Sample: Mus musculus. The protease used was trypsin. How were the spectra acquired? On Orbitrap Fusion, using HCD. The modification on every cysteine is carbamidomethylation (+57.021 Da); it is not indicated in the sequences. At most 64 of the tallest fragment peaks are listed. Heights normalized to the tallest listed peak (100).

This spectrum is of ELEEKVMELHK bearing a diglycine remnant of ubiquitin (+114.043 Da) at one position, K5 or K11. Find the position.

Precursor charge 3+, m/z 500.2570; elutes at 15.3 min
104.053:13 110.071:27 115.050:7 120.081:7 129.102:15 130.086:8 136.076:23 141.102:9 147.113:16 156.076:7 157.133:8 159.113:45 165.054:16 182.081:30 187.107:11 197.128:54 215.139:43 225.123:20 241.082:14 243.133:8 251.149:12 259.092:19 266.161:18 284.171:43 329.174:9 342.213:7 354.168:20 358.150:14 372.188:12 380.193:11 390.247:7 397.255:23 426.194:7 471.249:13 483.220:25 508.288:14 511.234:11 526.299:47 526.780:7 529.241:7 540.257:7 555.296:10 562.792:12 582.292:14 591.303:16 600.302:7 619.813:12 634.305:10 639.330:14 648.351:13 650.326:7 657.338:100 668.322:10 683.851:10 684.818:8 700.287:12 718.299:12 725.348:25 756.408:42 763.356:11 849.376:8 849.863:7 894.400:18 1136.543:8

Site assignment: K5 (ELEEK[GG]VMELHK). A fit to y2+ at 284.171, y4+ at 526.299 and y5+ at 657.338 is obtained with K5 and not with K11.

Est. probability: 99%
Ions assigned:
104.053,immonium M
110.071,immonium H
129.102,y1-H2O+
130.086,y1-NH3+
147.113,y1+
215.139,a2+
225.123,b2-H2O+
241.082,EE-H2O internal
243.133,b2+
251.149,LH internal
259.092,EE internal
266.161,y2-H2O+
284.171,y2+
329.174,y5++
342.213,K[GG]V internal
354.168,b3-H2O+
372.188,EK[GG] internal
380.193,ELH internal
397.255,y3+
508.288,y4-H2O+
511.234,MELH internal
526.299,y4+
555.296,y8-H2O++
600.302,EEK[GG]V internal
619.813,y9-H2O++
639.330,y5-H2O+
657.338,y5+
668.322,b10-NH3++
725.348,b5-H2O+
756.408,y6+